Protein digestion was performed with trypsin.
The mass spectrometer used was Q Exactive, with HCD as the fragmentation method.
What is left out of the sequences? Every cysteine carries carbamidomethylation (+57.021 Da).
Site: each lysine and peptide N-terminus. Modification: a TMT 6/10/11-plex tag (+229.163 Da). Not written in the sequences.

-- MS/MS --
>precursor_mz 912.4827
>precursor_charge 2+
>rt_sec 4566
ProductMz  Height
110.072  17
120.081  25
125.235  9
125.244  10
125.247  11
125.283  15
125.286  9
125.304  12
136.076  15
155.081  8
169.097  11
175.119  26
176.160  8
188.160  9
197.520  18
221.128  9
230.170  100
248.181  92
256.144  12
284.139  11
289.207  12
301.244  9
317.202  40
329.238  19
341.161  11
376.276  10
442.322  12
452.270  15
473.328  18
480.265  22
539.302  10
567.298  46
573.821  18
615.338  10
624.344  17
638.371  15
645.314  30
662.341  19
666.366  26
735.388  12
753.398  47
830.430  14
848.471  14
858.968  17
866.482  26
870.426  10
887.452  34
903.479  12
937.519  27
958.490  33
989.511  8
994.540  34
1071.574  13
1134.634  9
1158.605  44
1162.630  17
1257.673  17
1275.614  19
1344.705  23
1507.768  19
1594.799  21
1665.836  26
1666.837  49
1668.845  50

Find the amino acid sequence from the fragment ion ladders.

The neutral mass calculated from the precursor m/z 912.4827 and charge 2+ is 1822.951 Da.

y series read C-terminus first; origin at water plus a proton (19.018):
y1 175.119: +156.101 = R
y? 662.341: +487.222 = a gap, not read here
y? 830.430: +168.089 = a gap consistent with A + P
y? 887.452: +57.022 = G
y? 958.490: +71.038 = A
y? 1071.574: +113.084 = L/I
y? 1158.605: +87.031 = S
y? 1257.673: +99.068 = V
y? 1344.705: +87.032 = S
y? 1507.768: +163.063 = Y
Interval from the last y ion to the full peptide (MH+): 316.19 = S with the terminal +229.16

b ions in order from the N-terminus, measured from a proton (1.007):
b1 317.202: +316.195 = S with the terminal +229.16
b2 480.265: +163.063 = Y
b3 567.298: +87.033 = S
b4 666.366: +99.068 = V
b5 753.398: +87.032 = S
b6 866.482: +113.084 = L/I
b7 937.519: +71.037 = A
b8 994.540: +57.021 = G
b10 1162.630: +168.090 = a gap consistent with A + P

Putting the steps together: SYSVSLAG{168.090}{487.222}R. This is not a full sequence. Each L may be isoleucine.

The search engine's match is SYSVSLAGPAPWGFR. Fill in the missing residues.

Gap 168.090 -> PA (168.090)
Gap 487.222 -> PWGF (487.222)
The whole peptide comes to 1822.957 Da, against 1822.951 measured.

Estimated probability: 99%
Ion assignments: 120.081 [F immonium], 136.076 [Y immonium], 155.081 [GP internal], 169.097 [PA internal], 175.119 [y1], 230.170 [tag ion], 256.144 [PW-CO internal], 284.139 [PW internal], 289.207 [a1], 317.202 [b1], 341.161 [PWG internal], 452.270 [a2], 480.265 [b2], 539.302 [a3], 567.298 [b3], 638.371 [a4], 645.314 [y5-NH3], 662.341 [y5], 666.366 [b4], 735.388 [b5-H2O], 753.398 [b5], 830.430 [y7], 848.471 [b6-H2O], 866.482 [b6], 870.426 [y8-NH3], 887.452 [y8], 903.479 [parent-H2O^2+], 937.519 [b7], 958.490 [y9], 994.540 [b8], 1071.574 [y10], 1134.634 [a10], 1158.605 [y11], 1162.630 [b10], 1257.673 [y12], 1344.705 [y13], 1507.768 [y14]